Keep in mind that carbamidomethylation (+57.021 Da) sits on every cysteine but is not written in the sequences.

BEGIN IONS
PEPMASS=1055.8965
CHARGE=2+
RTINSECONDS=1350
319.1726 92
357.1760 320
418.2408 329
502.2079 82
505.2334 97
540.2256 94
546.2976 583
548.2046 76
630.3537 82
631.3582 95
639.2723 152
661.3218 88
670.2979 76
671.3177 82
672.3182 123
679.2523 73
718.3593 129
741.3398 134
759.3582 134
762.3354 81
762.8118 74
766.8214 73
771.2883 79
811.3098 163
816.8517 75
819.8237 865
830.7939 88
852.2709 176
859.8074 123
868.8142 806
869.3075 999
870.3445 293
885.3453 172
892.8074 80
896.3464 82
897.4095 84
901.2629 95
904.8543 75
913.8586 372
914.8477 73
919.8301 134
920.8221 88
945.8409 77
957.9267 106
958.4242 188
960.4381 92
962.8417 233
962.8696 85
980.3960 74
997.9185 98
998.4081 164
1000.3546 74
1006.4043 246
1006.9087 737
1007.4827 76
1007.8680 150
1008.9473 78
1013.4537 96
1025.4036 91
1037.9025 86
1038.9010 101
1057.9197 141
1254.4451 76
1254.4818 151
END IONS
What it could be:
1) SVSTPSEAGS(+79.97)QDS(+79.97)GDGAVGSR (prob. 0.95)
Modifications: phosphorylation on S10 and phosphorylation on S13 | Molecular formula: C75H125N25O42P2 | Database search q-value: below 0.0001 | Stretches of unproven order: S1-V2, S3-T4, P5-A8, G9-Q11, G16-A17, G19-R21
Marked peaks: 319.1726 (y3), 357.1760 (b4-H2O), 418.2408 (y4), 546.2976 (y6), 661.3218 (y7), 670.2979 (b7-H2O), 718.3593 (y8), 741.3398 (b8-H2O), 759.3582 (b8), 771.2883 (y16-H3PO4(2+)), 819.8237 (y17-H3PO4(2+)), 859.8074 (y17-H2O(2+)), 868.8142 (y17(2+)), 870.3445 (y18-H3PO4(2+)), 885.3453 (y9), 913.8586 (y19-H3PO4(2+)), 962.8417 (y19(2+)), 1000.3546 (y10), 1006.9087 (p-H3PO4(2+)), 1013.4537 (b11-H3PO4), 1254.4818 (y13-H3PO4)

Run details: The biological source of the sample is Homo sapiens. Digestion was done with trypsin. Acquisition was done on autoflex.